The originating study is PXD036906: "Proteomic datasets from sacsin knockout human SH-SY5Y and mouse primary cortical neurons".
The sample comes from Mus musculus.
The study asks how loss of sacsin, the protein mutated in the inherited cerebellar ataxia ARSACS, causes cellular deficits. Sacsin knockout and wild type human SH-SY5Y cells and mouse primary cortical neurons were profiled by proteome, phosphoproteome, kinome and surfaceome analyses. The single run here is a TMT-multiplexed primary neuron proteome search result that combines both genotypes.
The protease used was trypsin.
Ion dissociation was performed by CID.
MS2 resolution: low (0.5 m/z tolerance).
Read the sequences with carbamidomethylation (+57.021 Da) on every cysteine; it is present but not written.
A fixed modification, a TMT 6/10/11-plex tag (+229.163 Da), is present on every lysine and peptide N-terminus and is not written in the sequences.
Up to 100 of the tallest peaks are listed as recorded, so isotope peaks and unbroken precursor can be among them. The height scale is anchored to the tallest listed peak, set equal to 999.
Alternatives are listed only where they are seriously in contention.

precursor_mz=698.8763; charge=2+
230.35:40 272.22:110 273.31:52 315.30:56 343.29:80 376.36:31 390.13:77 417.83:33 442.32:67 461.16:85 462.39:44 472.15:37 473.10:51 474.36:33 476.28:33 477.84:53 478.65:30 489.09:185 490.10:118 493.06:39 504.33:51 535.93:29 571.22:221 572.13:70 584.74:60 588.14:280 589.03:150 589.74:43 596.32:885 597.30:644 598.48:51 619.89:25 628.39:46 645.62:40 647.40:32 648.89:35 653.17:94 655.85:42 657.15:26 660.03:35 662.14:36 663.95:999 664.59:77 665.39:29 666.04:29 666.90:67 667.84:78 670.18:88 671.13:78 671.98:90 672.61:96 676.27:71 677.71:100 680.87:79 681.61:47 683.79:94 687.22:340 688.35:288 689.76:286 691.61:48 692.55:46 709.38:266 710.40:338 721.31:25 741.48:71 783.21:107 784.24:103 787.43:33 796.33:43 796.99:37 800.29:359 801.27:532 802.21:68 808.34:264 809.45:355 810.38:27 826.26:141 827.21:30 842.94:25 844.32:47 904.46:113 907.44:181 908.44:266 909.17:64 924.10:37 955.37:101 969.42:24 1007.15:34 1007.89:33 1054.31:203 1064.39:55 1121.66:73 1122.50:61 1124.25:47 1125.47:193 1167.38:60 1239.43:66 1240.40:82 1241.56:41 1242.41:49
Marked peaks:
m/z 343.29: b1
m/z 442.32: b2
m/z 493.06: y4
m/z 571.22: b3
m/z 572.13: b3 13C
m/z 628.39: b4
m/z 689.76: precursor-H2O(2+)
m/z 741.48: b5
m/z 808.34: y7-H2O
m/z 826.26: y7
m/z 827.21: y7 13C
m/z 904.46: b6
m/z 955.37: y8
m/z 1054.31: y9
m/z 1064.39: b7
m/z 1121.66: b8
m/z 1122.50: b8 13C
ID: LVEGLYCGTR
Conf.: probable, 85%
Formula: C58[13C]4H102N15[15N]O18S
Error: -0.2 ppm
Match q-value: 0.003
Protein: DnaJ homolog subfamily C member 25 (Dnajc25, A2ALW5)
Residues: 38-47
Precursor neutral mass: 1395.738 Da
Residues whose order the peaks leave open: T9-R10